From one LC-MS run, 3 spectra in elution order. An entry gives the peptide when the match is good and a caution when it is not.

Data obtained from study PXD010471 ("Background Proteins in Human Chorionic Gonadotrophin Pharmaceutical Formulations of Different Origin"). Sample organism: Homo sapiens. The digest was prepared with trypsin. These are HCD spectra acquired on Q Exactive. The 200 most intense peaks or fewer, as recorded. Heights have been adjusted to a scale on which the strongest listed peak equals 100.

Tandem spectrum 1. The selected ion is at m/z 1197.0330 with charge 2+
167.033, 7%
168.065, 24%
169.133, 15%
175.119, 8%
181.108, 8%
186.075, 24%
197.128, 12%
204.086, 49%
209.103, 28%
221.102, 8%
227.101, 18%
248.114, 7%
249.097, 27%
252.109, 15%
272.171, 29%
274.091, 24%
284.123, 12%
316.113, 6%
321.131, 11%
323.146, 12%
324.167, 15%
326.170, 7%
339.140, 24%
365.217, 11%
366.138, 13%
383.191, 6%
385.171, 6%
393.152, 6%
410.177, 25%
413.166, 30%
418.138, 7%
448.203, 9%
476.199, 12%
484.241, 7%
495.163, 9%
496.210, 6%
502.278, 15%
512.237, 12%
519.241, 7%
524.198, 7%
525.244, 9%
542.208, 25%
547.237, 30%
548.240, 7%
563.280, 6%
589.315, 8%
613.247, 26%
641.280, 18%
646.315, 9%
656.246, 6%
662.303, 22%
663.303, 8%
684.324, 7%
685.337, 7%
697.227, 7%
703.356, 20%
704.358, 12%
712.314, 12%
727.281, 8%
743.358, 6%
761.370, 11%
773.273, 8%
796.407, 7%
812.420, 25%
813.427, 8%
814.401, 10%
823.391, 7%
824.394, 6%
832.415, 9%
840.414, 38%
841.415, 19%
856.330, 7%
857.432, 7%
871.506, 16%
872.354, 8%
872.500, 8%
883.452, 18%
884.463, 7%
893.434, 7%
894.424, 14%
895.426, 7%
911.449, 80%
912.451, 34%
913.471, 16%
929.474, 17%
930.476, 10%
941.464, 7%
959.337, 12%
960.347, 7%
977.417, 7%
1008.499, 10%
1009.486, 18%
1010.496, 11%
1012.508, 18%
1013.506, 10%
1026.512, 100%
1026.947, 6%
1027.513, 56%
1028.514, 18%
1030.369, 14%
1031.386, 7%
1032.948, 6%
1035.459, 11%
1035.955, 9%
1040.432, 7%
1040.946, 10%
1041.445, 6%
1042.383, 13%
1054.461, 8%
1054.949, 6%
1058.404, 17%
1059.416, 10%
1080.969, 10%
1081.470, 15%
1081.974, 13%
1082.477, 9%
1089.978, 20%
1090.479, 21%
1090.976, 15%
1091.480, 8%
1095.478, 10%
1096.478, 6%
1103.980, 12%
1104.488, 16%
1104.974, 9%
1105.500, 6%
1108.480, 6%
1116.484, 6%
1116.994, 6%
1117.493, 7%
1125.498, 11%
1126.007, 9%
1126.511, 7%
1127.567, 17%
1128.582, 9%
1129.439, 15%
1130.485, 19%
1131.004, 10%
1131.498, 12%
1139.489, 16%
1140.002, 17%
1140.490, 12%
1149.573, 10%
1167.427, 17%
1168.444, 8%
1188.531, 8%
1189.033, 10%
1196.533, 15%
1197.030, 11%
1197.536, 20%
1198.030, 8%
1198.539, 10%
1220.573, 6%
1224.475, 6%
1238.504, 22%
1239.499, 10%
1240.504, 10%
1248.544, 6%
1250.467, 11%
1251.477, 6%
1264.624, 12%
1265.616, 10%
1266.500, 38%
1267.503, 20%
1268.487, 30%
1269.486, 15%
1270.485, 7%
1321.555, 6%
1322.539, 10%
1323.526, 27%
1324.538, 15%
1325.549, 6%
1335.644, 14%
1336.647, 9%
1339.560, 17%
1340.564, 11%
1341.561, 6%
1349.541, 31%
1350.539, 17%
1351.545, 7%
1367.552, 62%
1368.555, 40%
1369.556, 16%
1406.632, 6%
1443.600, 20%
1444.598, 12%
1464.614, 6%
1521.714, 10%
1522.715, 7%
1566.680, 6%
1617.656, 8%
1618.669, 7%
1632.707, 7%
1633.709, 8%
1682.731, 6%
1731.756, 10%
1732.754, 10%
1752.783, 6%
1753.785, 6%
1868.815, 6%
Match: VPEGEEAC[Carbamidomethyl]GEAHTPPAVHSNHAP (almost certain)
Calculated monoisotopic mass: 2392.0502 Da
Share of listed intensity explained: 57%
Termini: one end was not made by the enzyme
Fragment assignments:
| m/z | ion |
|---|---|
| 324.167 | y3+ |
| 525.244 | y5+ |
| 662.303 | y6+ |
| 761.370 | y7+ |
| 832.415 | y8+ |
| 929.474 | y9+ |
| 1026.512 | y10+ |
| 1127.567 | y11+ |
| 1264.624 | y12+ |
| 1335.644 | y13+ |
| 1521.714 | y15+ |
| 1752.783 | y17+ |
| 197.128 | b2+ |
| 326.170 | b3+ |
| 383.191 | b4+ |
| 512.237 | b5+ |
| 641.280 | b6+ |
| 712.314 | b7+ |
| 872.354 | b8+ |
| 1058.404 | b10+ |
| 1129.439 | b11+ |
| 1266.500 | b12+ |
| 1367.552 | b13+ |
| 1464.614 | b14+ |
| 1632.707 | b16+ |
| 1731.756 | b17+ |
| 1868.815 | b18+ |
| 1035.459 | b20++ |
| 1103.980 | b21++ |
| 1139.489 | b22++ |
| 743.358 | y7-H2O+ |
| 814.401 | y8-H2O+ |
| 911.449 | y9-H2O+ |
| 1008.499 | y10-H2O+ |
| 1009.486 | y10-NH3+ |
| 1089.978 | y21-H2O++ |
| 1349.541 | b13-H2O+ |
| 1026.947 | b20-NH3++ |
| 1095.478 | b21-NH3++ |
| 1130.485 | b22-H2O++ |
| 1131.004 | b22-NH3++ |
| 169.133 | a2+ |
| 484.241 | a5+ |
| 684.324 | a7+ |
| 1238.504 | a12+ |
| 1339.560 | a13+ |
| 1188.531 | precursor-NH3++ |
| 1197.030 | precursor++ |
| 181.108 | int(AH-CO) |
| 209.103 | int(AH) |
| 227.101 | int(PE) |
| 252.109 | int(NH) |
| 284.123 | int(PEG) |
| 316.113 | int(EGE) |
| 321.131 | int(HSN-H2O) |
| 323.146 | int(NHA) |
| 339.140 | int(HSN) |
| 365.217 | int(PPAV) |
| 410.177 | int(SNHA) |
| 413.166 | int(PEGE) |
| 418.138 | int(EAC[Carbamidomethyl]G) |
| 476.199 | int(HSNH) |
| 502.278 | int(PPAVH) |
| 542.208 | int(PEGEE) |
| 613.247 | int(PEGEEA) |
| 663.303 | y6+ iso1 |
| 912.451 | y9-H2O+ iso1 |
| 930.476 | y9+ iso1 |
| 1010.496 | y10-NH3+ iso1 |
| 1027.513 | y10+ iso1 |
| 1028.514 | y10+ iso2 |
| 1035.955 | b20++ iso1 |
| 1059.416 | b10+ iso1 |
| 1090.479 | y21-H2O++ iso1 |
| 1090.976 | y21-H2O++ iso2 |
| 1091.480 | y21-H2O++ iso3 |
| 1104.488 | b21++ iso1 |
| 1131.498 | b22-NH3++ iso1 |
| 1189.033 | precursor-NH3++ iso1 |
| 1197.536 | precursor++ iso1 |
| 1198.030 | precursor++ iso2 |
| 1198.539 | precursor++ iso3 |
| 1239.499 | a12+ iso1 |
| 1240.504 | a12+ iso2 |
| 1267.503 | b12+ iso1 |
| 1336.647 | y13+ iso1 |
| 1340.564 | a13+ iso1 |
| 1341.561 | a13+ iso2 |
| 1350.539 | b13-H2O+ iso1 |
| 1351.545 | b13-H2O+ iso2 |
| 1368.555 | b13+ iso1 |
| 1369.556 | b13+ iso2 |
| 1522.715 | y15+ iso1 |
| 1633.709 | b16+ iso1 |
| 1732.754 | b17+ iso1 |
| 1753.785 | y17+ iso1 |

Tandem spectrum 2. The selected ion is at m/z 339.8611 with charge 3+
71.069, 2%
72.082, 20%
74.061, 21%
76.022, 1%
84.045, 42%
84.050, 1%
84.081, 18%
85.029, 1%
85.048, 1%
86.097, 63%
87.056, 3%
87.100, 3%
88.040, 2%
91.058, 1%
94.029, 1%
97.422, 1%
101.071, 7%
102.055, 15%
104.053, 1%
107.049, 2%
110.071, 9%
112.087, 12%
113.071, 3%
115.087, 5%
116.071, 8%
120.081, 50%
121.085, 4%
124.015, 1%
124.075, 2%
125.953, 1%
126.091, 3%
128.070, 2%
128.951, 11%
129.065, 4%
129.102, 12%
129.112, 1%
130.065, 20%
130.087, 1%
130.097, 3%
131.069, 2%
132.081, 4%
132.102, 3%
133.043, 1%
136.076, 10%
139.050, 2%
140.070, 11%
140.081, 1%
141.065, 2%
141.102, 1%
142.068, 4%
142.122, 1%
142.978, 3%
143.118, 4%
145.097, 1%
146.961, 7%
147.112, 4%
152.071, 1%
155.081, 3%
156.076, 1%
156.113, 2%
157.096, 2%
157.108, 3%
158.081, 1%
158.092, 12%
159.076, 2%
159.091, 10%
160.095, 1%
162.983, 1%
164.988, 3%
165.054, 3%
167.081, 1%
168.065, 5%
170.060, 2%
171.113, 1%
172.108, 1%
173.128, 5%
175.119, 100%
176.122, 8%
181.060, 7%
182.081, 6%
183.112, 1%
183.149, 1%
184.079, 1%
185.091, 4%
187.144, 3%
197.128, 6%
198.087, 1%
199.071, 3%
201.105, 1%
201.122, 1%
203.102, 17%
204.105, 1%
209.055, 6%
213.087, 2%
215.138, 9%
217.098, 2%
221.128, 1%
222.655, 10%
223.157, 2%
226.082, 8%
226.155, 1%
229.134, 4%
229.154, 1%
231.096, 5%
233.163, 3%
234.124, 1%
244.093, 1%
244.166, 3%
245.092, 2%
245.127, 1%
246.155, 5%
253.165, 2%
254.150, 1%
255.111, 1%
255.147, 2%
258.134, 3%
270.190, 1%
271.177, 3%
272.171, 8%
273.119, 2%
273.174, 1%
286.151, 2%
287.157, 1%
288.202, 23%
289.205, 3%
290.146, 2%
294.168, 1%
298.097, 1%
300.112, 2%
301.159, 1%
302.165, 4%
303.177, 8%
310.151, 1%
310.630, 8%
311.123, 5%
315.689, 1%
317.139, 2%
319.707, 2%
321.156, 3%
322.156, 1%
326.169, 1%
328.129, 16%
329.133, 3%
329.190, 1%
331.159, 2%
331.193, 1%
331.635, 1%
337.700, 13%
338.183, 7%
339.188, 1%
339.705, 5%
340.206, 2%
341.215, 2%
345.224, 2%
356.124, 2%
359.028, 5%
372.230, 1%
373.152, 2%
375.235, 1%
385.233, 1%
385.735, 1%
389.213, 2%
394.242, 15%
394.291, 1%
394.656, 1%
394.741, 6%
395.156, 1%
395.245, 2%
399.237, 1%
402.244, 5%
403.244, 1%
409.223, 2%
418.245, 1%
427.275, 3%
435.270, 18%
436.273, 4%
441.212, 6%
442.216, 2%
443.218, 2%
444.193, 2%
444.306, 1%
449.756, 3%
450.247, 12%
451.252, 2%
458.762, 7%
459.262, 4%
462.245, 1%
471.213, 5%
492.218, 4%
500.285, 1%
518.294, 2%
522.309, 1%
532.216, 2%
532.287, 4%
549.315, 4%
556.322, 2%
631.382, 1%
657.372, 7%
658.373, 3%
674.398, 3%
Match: REGETRIR picked at isotope +1 (more likely than not)
Fragment assignments:
| m/z | ion |
|---|---|
| 175.119 | y1+ |
| 288.202 | y2+ |
| 444.306 | y3+ |
| 222.655 | y3++ |
| 674.398 | y5+ |
| 337.700 | y5++ |
| 286.151 | b2+ |
| 157.108 | y1-H2O+ |
| 158.092 | y1-NH3+ |
| 270.190 | y2-H2O+ |
| 271.177 | y2-NH3+ |
| 427.275 | y3-NH3+ |
| 657.372 | y5-NH3+ |
| 329.190 | y5-NH3++ |
| 129.112 | a1+ |
| 500.285 | int(ETRI) |
| 74.061 | imm(T) |
| 84.045 | imm(E-H2O) |
| 86.097 | imm(L/I) |
| 102.055 | imm(E) |
| 112.087 | imm(R-NH3) |
| 87.100 | imm(L/I) iso1 |
| 176.122 | y1+ iso1 |
| 223.157 | y3++ iso1 |
| 289.205 | y2+ iso1 |
| 658.373 | y5-NH3+ iso1 |

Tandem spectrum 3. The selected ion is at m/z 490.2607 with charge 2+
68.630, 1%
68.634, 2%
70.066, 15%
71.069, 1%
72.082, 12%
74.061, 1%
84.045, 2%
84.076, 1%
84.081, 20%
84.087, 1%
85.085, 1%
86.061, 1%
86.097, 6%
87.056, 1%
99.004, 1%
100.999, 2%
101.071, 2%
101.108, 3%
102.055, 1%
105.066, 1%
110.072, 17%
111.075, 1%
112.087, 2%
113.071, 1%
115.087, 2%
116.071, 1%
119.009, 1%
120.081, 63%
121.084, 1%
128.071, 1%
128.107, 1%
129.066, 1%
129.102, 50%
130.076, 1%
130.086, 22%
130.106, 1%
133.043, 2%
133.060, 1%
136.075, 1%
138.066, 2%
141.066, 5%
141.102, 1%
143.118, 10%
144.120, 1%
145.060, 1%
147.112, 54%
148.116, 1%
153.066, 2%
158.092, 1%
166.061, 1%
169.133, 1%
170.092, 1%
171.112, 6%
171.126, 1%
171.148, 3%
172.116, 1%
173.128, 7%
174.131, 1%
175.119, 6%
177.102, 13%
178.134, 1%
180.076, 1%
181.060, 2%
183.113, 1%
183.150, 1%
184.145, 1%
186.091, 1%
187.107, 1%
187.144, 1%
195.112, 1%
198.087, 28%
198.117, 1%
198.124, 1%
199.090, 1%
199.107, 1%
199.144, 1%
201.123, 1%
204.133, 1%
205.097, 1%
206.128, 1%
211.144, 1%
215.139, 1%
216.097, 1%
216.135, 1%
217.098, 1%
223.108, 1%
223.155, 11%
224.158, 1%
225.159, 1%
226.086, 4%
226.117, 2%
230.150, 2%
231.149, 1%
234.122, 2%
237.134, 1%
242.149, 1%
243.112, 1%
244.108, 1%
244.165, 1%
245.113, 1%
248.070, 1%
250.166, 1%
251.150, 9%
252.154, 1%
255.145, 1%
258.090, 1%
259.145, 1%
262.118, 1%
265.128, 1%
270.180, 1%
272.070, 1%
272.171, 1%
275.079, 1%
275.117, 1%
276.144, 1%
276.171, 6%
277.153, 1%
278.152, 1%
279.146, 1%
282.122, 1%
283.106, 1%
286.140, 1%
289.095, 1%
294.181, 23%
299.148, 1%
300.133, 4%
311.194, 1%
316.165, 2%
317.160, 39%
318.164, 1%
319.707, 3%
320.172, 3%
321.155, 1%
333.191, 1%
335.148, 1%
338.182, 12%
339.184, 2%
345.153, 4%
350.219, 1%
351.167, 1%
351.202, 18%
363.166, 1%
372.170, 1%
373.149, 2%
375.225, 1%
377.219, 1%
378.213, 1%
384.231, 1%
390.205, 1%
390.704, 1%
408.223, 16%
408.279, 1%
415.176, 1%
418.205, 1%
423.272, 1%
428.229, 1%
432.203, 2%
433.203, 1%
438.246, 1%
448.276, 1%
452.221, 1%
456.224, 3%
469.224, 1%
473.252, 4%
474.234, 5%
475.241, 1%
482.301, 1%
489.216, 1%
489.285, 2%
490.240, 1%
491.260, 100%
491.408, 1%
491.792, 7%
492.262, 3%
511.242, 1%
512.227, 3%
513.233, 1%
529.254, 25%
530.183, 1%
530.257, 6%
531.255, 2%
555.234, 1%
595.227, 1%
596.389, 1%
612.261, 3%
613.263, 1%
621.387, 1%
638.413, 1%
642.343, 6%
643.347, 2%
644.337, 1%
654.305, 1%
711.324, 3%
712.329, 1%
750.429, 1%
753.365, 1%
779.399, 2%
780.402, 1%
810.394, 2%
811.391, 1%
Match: TVHLPPC[Carbamidomethyl]R (about even)
Fragment assignments:
| m/z | ion |
|---|---|
| 175.119 | y1+ |
| 335.148 | y2+ |
| 432.203 | y3+ |
| 529.254 | y4+ |
| 265.128 | y4++ |
| 642.343 | y5+ |
| 779.399 | y6+ |
| 390.205 | y6++ |
| 201.123 | b2+ |
| 338.182 | b3+ |
| 158.092 | y1-NH3+ |
| 415.176 | y3-NH3+ |
| 511.242 | y4-H2O+ |
| 512.227 | y4-NH3+ |
| 183.113 | b2-H2O+ |
| 320.172 | b3-H2O+ |
| 74.061 | a1+ |
| 173.128 | a2+ |
| 70.066 | imm(P) |
| 72.082 | imm(V) |
| 86.097 | imm(L/I) |
| 110.072 | imm(H) |
| 112.087 | imm(R-NH3) |
| 133.043 | imm(C(cam)) |
| 71.069 | imm(P) iso1 |
| 111.075 | imm(H) iso1 |
| 174.131 | a2+ iso1 |
| 339.184 | b3+ iso1 |
| 390.704 | y6++ iso1 |
| 433.203 | y3+ iso1 |
| 513.233 | y4-NH3+ iso1 |
| 530.257 | y4+ iso1 |
| 643.347 | y5+ iso1 |
| 780.402 | y6+ iso1 |